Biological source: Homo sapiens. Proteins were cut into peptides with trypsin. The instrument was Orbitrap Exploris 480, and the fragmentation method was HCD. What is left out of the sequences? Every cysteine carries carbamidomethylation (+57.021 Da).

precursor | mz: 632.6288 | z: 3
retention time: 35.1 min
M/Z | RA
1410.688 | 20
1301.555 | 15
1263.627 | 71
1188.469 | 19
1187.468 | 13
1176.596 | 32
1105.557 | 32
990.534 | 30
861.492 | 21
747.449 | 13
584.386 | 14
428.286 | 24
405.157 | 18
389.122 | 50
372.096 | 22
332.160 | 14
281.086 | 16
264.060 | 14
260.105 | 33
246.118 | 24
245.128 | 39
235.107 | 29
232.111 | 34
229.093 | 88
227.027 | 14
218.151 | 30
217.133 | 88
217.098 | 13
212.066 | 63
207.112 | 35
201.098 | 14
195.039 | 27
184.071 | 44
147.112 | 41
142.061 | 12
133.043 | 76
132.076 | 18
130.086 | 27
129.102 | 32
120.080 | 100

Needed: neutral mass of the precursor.
The expression (m/z − 1.00728) × 3 evaluates to 1894.865 Da.

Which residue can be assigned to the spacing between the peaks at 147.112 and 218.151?
The distance between the peaks is 71.039, which fits the residue mass of alanine (A), 71.037.

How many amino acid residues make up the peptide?
It contains 16 residues.

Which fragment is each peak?
y1	147.112
y2	218.151
y4	428.286
y5	584.386
y6	747.449
y7	861.492
y8	990.534
y9	1105.557
y10	1176.596
y11	1263.627
y12	1410.688
b2	229.093
b3	389.122
y1-H2O	129.102
y1-NH3	130.086
b2-NH3	212.066
b3-NH3	372.096
a2	201.098
int(FS-CO)	207.112
int(FS-H2O)	217.098
int(PF-CO)	217.133
int(FS)	235.107
int(PF)	245.128
int(PFS)	332.160
int(CPF)	405.157
imm(F)	120.080
imm(C(cam))	133.043

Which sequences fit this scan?
NNCPFSADENYRPLAK - high, 99%

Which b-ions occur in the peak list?
b2 and b3.

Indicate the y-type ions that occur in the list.
y1, y2, y4, y5, y6, y7, y8, y9, y10, y11 and y12.

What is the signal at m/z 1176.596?
The signal at m/z 1176.596 corresponds to y10, namely the last 10 residues (ADENYRPLAK), charge 1+.